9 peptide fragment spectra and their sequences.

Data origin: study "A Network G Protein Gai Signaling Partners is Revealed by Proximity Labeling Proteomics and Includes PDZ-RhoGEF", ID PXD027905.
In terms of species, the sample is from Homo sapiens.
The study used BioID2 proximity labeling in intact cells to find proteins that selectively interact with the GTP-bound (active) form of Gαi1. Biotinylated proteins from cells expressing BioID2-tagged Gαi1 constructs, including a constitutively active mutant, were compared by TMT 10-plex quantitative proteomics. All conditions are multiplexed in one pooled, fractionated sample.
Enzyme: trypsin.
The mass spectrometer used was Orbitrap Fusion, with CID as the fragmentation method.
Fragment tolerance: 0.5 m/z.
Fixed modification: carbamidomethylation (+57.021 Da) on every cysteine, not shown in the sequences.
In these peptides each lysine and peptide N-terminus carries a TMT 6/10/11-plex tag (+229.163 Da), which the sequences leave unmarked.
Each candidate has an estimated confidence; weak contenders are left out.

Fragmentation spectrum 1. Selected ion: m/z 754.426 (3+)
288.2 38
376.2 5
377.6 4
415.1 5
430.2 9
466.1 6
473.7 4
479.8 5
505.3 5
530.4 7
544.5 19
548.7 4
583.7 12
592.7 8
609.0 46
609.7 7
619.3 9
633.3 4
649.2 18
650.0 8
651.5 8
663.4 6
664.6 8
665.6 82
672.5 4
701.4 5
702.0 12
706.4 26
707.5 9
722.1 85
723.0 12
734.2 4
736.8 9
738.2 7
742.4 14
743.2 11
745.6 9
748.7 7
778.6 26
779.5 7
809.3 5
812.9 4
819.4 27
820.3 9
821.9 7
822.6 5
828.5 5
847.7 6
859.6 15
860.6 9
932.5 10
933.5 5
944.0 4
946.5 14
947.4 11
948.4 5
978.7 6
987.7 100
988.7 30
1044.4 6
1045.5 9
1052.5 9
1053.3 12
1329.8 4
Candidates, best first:
1) KELEEELLLSSEDLR - confident
Bonds covered: 9 of 14; Neutral mass: 2260.256 Da; Residues whose order the peaks leave open: K1-E4, S11-D13
Assigned peaks: 288.2 y2+; 479.8 b4++; 544.5 b5++; 609.0 b6++; 619.3 y5+; 665.6 b7++; 706.4 y6+; 707.5 y6+ isotope; 722.1 b8++; 778.6 b9++; 819.4 y7+; 820.3 y7+ isotope; 821.9 b10++; 932.5 y8+; 933.5 y8+ isotope; 978.7 b13-H2O++; 987.7 b13++; 1044.4 b14++; 1045.5 y9+; 1329.8 b7+

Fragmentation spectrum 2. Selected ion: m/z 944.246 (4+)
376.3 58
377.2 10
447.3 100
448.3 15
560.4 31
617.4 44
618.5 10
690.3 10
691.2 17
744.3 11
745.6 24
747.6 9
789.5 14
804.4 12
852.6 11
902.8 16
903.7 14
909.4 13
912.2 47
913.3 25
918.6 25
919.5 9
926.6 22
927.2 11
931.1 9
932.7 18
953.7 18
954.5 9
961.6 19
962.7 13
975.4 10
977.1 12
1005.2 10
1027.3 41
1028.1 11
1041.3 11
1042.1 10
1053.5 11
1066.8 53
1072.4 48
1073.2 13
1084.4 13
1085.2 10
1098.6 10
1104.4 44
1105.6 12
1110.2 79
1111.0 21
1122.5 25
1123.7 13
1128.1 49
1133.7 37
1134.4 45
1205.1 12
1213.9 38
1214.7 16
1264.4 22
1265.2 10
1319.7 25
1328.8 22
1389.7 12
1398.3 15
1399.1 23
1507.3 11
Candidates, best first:
1) LLAYVEGFQEDLNTTFNQLTQSASEQGLAK - fairly confident
Bonds covered: 12 of 29; Neutral mass: 3772.955 Da; Residues whose order the peaks leave open: L1-V5, G7-N13, T15-L19, Q21-A23, S24-E25
Assigned peaks: 376.3 y1+; 377.2 y1+ isotope; 447.3 y2+; 448.3 y2+ isotope; 560.4 y3+; 617.4 y4+; 618.5 y4+ isotope; 690.3 b4+ or b10++; 745.6 y5+; 789.5 b5+; 912.2 b14++; 918.6 b6+; 919.5 b6+ isotope; 953.7 b15-H2O++; 961.6 y7+; 1027.3 y17++; 1213.9 b19++; 1264.4 b20++; 1398.3 b23-H2O++

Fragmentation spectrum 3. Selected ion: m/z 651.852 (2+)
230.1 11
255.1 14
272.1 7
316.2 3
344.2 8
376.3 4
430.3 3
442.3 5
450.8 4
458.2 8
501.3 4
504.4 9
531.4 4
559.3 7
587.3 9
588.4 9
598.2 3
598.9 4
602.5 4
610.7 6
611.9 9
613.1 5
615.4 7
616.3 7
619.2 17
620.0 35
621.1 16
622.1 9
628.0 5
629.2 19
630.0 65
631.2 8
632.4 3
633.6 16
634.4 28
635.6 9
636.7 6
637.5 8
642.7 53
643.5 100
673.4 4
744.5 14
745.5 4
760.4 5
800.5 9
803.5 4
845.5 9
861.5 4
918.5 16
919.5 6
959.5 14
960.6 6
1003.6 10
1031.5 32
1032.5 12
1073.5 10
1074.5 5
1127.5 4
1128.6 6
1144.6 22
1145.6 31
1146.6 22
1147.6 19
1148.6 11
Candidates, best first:
1) NNTGGSTGLPR - confident
Bonds covered: 10 of 10; Neutral mass: 1301.689 Da; Residues whose order the peaks leave open: none
Assigned peaks: 255.1 y2-NH3+; 316.2 a1+; 344.2 b1+; 430.3 a2+; 442.3 y4+; 458.2 b2+; 531.4 a3+; 559.3 b3+; 616.3 b4+; 642.7 p-H2O++; 673.4 b5+; 744.5 y8+; 745.5 y8+ isotope; 760.4 b6+; 845.5 y9+; 861.5 b7+; 918.5 b8+; 919.5 b8+ isotope; 959.5 y10+; 960.6 y10+ isotope; 1003.6 a9+; 1031.5 b9+; 1032.5 b9+ isotope; 1128.6 b10+

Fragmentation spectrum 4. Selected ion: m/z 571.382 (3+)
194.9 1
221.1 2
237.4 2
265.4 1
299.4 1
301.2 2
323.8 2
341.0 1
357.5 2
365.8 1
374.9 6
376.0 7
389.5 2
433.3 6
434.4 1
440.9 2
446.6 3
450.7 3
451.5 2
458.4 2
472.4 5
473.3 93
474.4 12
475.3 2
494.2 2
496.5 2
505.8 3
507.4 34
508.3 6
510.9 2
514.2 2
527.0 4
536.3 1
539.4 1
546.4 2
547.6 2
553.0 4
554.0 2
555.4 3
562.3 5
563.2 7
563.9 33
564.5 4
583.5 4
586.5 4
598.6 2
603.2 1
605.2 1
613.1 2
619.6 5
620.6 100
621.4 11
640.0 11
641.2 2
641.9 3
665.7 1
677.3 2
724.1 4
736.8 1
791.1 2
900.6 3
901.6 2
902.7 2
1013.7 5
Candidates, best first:
1) LTTLIELLLPK - fairly confident
Bonds covered: 4 of 10; Neutral mass: 1711.124 Da; Residues whose order the peaks leave open: L1-E6, P10-K11
Assigned peaks: 237.4 y2++; 473.3 y2+; 474.4 y2+ isotope; 507.4 b7++; 563.9 b8++; 586.5 y3+; 620.6 b9++; 900.6 b6+; 901.6 b6+ isotope; 1013.7 b7+

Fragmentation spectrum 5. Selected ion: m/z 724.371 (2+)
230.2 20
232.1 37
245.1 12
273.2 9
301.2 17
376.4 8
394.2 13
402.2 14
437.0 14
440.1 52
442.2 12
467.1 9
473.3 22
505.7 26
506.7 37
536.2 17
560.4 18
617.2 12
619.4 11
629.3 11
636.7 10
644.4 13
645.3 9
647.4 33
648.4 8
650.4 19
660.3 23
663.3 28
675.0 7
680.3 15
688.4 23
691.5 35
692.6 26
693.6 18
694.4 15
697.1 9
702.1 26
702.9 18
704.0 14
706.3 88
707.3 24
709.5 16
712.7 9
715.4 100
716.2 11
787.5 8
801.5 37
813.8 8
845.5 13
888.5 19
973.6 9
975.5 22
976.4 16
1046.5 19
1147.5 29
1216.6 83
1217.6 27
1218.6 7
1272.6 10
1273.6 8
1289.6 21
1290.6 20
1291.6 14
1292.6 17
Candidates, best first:
1) ATASSPTQQDGR - confident
Bonds covered: 8 of 11; Neutral mass: 1446.727 Da; Residues whose order the peaks leave open: P6-T7, Q9-D10, G11-R12
Assigned peaks: 232.1 y2+; 273.2 a1+; 301.2 b1+; 402.2 b2+; 473.3 b3+; 560.4 b4+; 619.4 a5+; 629.3 b5-H2O+; 647.4 b5+; 648.4 b5+ isotope; 715.4 p-H2O++; 801.5 y7+; 845.5 b7+; 888.5 y8+; 973.6 b8+; 975.5 y9+; 976.4 y9+ isotope; 1046.5 y10+; 1147.5 y11+; 1216.6 b10+; 1217.6 b10+ isotope

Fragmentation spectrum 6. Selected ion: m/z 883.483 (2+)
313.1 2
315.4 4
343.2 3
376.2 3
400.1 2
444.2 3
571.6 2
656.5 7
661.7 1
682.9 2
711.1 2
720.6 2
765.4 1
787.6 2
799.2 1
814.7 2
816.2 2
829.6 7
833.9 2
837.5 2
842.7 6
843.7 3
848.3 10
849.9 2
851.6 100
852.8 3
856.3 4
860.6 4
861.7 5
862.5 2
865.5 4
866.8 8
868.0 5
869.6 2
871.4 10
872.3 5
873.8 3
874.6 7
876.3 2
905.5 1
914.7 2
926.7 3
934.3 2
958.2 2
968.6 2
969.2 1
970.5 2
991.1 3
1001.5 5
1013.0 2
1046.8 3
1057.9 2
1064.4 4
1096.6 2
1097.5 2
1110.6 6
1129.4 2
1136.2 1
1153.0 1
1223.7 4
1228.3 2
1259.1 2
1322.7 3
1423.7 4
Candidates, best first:
1) ITPDMTLQNM[+15.9949]K - fairly confident
Bonds covered: 5 of 10; Neutral mass: 1764.951 Da; Residues whose order the peaks leave open: P3-D4, M5-L7, Q8-M10
Assigned peaks: 315.4 a1+; 343.2 b1+; 376.2 y1+; 444.2 b2+; 656.5 b4+; 765.4 y4+; 871.4 b6-NH3+; 872.3 b6-NH3+ isotope; 874.6 p-H2O++; 1001.5 b7+; 1110.6 y7+; 1322.7 y9+; 1423.7 y10+

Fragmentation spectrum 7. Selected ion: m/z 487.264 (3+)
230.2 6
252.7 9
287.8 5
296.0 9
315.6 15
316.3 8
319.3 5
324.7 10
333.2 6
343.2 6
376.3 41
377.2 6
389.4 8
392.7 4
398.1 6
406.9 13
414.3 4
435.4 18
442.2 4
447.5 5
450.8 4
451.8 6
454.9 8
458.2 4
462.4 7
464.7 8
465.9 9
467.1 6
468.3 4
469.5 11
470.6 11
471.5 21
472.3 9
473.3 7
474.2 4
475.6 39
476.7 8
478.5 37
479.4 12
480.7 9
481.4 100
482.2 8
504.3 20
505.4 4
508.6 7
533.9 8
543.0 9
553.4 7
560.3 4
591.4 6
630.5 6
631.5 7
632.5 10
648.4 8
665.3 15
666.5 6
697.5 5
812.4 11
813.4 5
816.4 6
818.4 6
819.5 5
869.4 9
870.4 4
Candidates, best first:
1) QCFFGSQK - confident
Bonds covered: 5 of 7; Neutral mass: 1458.770 Da; Residues whose order the peaks leave open: Q1-F3
Assigned peaks: 252.7 y2++; 324.7 y4++; 376.3 y1+; 377.2 y1+ isotope; 406.9 b4++; 435.4 b5++; 478.5 b6++; 481.4 p-H2O+++; 504.3 y2+; 505.4 y2+ isotope; 543.0 b7++ or y7-H2O++; 591.4 y3+; 648.4 y4+; 665.3 b3+; 666.5 b3+ isotope; 812.4 b4+; 813.4 b4+ isotope; 869.4 b5+; 870.4 b5+ isotope

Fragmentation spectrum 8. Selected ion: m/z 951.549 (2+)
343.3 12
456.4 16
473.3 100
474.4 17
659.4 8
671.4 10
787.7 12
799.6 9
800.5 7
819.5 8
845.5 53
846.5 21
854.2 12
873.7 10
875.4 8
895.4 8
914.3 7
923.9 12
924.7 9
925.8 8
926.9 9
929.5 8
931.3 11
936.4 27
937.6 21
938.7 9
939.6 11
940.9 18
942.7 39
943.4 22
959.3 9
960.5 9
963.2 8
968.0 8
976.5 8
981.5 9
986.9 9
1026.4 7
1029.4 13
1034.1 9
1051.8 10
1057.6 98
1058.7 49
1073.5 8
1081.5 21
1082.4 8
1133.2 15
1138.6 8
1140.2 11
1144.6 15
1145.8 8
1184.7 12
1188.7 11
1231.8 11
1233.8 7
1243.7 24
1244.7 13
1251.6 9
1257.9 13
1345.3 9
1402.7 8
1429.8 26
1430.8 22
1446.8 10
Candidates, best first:
1) IITNSALDWWPK - confident
Bonds covered: 9 of 11; Neutral mass: 1901.083 Da; Residues whose order the peaks leave open: T3-N4, P11-K12
Assigned peaks: 343.3 b1+; 456.4 b2+; 473.3 y2+; 474.4 y2+ isotope; 659.4 y3+; 671.4 b4+; 845.5 y4+; 846.5 y4+ isotope; 960.5 y5+; 1057.6 b8+; 1058.7 b8+ isotope; 1073.5 y6+; 1144.6 y7+; 1231.8 y8+; 1243.7 b9+; 1244.7 b9+ isotope; 1429.8 b10+; 1430.8 b10+ isotope; 1446.8 y10+

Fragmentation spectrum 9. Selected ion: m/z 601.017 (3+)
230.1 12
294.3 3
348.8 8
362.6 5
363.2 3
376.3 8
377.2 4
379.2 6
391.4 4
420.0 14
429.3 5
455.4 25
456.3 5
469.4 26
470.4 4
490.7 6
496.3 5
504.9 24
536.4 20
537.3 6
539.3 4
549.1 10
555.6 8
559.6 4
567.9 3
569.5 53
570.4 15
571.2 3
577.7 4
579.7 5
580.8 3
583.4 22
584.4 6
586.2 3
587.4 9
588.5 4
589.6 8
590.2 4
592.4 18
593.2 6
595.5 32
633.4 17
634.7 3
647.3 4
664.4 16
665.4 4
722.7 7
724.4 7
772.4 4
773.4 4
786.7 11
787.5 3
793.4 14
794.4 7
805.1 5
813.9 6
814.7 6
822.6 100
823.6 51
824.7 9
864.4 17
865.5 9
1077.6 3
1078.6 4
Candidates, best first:
1) KHGGVAEQCK - confident
Bonds covered: 9 of 9; Neutral mass: 1800.029 Da; Residues whose order the peaks leave open: none
Assigned peaks: 294.3 b1++; 376.3 y1+; 391.4 b3++; 420.0 b4++; 469.4 b5++; 504.9 b6++; 536.4 y2+; 537.3 y2+ isotope; 539.3 y8++; 569.5 b7++; 587.4 b1+; 588.5 b1+ isotope; 633.4 b8++; 647.3 y3-NH3+; 664.4 y3+; 665.4 y3+ isotope; 724.4 b2+; 793.4 y4+; 794.4 y4+ isotope; 864.4 y5+; 865.5 y5+ isotope; 1077.6 y8+